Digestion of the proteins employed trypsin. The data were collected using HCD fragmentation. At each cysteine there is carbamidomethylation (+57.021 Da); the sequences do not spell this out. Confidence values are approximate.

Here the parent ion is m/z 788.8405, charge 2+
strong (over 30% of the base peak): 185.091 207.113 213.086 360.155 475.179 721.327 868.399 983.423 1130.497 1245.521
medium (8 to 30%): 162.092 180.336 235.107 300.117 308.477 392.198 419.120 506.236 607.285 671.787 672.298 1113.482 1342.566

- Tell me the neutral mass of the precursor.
  Evaluating 2 × (m/z − 1.00728) gives 1575.666 Da.

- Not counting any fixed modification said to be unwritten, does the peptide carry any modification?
  None.

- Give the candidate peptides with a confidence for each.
  FSPDFDFNTNNMK (confidence 99%)

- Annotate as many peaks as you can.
  int SP (185.091) | a2 (207.113) | int PD (213.086) | b2 (235.107) | int SPD (300.117) | int PDF (360.155) | y3 (392.198) | int PDFD (475.179) | y4 (506.236) | y5 (607.285) | y11^2 (671.787) | y6 (721.327) | y7 (868.399) | y8 (983.423) | y9-NH3 (1113.482) | y9 (1130.497) | y10 (1245.521) | y11 (1342.566)

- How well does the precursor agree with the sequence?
  The deviation from the calculated m/z of 788.8405 is 0.0 ppm.

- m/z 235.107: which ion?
  The identity of the m/z 235.107 peak is b2: the first 2 residues (FS), charge 1+.

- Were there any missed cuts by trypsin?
  None were missed.